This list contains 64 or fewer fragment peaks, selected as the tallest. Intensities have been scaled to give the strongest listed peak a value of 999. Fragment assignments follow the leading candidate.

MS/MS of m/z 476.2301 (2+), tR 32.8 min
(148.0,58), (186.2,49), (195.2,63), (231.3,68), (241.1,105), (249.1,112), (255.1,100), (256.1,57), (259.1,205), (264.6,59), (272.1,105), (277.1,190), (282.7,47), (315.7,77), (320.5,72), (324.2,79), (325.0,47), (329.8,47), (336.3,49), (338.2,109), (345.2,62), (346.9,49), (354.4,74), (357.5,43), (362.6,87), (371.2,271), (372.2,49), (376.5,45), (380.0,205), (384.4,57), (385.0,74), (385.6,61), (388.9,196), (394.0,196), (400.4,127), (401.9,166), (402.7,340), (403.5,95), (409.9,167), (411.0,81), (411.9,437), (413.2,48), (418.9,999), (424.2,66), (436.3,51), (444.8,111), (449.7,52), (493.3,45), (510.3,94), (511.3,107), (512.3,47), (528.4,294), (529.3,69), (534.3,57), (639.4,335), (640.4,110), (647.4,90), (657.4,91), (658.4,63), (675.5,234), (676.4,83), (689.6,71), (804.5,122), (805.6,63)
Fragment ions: {"y2 +EE": 277.1, "y3 +F": 424.2, "y6^2+ +RKQ": 418.9, "b2 +DR": 272.1, "b3 +K": 400.4, "b4 +Q": 528.4, "b5 +F": 675.5, "b5^2+": 338.2, "b6 +E": 804.5, "b6^2+": 402.7, "y2-H2O": 259.1, "y4-H2O": 534.3, "b2-NH3": 255.1, "b4-H2O": 510.3, "b4-NH3": 511.3, "b5-H2O": 657.4, "b4-NH3 isotope": 512.3, "b4 isotope": 529.3, "b5 isotope": 676.4, "b6 isotope": 805.6}
Match: DRKQFEE - firm
Mods: none
Formula: C40H62N12O15
Mass error: -0.1 ppm
Share of listed intensity explained: 44%
Bond coverage: 6 of 6
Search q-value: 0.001
Protein: Cytochrome b-c1 complex subunit 6 (qcr6, O42932)
Taxon: Schizosaccharomyces pombe
Precursor neutral mass: 950.446 Da
Order not fixed by the main ion series: none

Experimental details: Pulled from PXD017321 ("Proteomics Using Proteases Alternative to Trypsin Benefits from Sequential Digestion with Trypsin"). The sample was sourced from Schizosaccharomyces pombe OY26. The sample: strain: oy26; material: whole cell lysate; extract: in-gel digest with GluC. Digestion protease: Glu-C. Acquisition: CID on LTQ Orbitrap Elite. Fragments were measured at unit resolution, so match them within 0.5 m/z.